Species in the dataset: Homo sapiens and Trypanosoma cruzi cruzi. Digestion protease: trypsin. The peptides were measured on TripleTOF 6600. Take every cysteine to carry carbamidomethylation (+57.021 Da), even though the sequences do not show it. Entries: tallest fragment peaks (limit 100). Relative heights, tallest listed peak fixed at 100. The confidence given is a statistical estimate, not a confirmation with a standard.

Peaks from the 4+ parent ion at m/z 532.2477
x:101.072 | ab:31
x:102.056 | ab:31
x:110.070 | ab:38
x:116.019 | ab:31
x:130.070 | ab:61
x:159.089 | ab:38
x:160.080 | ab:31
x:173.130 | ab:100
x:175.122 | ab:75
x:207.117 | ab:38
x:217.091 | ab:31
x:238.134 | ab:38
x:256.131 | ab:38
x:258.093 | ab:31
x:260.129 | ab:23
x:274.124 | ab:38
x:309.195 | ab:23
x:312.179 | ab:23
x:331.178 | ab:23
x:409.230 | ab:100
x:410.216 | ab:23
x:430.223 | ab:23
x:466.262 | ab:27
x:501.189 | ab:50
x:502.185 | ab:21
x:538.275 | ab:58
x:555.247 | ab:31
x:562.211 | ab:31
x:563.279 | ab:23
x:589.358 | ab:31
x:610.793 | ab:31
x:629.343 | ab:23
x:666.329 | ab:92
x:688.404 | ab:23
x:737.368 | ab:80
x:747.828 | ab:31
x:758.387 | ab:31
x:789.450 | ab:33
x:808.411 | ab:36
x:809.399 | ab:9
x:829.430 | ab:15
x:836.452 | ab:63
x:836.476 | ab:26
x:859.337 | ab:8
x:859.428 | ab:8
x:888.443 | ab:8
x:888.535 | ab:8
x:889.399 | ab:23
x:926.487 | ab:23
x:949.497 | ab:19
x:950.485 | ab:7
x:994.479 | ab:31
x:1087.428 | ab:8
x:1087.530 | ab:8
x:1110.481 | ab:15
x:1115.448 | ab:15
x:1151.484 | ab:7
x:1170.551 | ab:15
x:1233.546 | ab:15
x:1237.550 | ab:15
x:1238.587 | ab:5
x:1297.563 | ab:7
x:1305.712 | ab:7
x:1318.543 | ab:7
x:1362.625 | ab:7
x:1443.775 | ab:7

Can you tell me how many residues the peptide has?
It contains 19 residues.

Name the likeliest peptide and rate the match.
ATTVTGTPCQDWAAQEPHR 0.99

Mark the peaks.
* 409.230 = y3
* 666.329 = y5
* 737.368 = y6
* 175.122 = y1
* 538.275 = y4
* 110.070 = immonium H
* 159.089 = immonium W
* 256.131 = b3-H2O
* 808.411 = y7
* 101.072 = immonium Q
* 102.056 = immonium E
* 747.828 = y12++
* 994.479 = y8
* 312.179 = y2
* 889.399 = b9
* 1115.448 = b11-NH3
* 1237.550 = y10

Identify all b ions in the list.
b9.